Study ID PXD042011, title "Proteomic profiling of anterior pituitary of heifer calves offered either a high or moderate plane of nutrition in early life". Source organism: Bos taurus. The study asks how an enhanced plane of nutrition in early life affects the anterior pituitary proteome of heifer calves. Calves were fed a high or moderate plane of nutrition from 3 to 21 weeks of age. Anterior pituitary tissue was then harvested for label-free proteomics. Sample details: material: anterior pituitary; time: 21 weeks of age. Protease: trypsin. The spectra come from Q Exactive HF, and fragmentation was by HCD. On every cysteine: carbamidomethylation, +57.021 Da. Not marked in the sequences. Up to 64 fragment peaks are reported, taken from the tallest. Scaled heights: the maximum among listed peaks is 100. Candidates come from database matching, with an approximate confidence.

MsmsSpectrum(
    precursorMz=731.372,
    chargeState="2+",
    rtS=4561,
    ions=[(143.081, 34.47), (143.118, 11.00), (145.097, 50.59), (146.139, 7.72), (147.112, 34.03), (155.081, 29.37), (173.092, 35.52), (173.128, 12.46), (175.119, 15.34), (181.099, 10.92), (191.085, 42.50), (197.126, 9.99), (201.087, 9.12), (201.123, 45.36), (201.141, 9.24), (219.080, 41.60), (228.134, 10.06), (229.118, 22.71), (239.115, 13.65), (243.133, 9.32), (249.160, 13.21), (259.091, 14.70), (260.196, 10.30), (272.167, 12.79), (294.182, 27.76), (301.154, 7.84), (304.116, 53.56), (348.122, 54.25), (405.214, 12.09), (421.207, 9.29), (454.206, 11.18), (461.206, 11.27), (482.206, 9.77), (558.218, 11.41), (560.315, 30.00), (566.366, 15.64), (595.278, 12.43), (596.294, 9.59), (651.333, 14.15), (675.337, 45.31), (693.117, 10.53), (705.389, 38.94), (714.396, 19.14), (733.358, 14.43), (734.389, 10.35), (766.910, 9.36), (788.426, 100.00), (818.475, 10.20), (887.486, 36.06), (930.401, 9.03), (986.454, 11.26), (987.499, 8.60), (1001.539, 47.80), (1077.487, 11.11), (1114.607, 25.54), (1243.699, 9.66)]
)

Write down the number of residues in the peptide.
Residues: 13.

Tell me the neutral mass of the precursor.
The neutral mass is 1460.729 Da, from (m/z − 1.00728) × 2.

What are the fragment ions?
175.119  y1
560.315  y5
675.337  y6
788.426  y7
887.486  y8
1001.539  y9
219.080  b2
348.122  b3
461.206  b4
558.218  b5-NH3
191.085  a2

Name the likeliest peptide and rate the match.
SMELNVLDSLNAR, 0.99

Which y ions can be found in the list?
y1, y5, y6, y7, y8 and y9.

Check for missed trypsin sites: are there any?
Missed sites: 0.

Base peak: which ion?
The signal at m/z 788.426 corresponds to y7, namely the last 7 residues (LDSLNAR), charge 1+.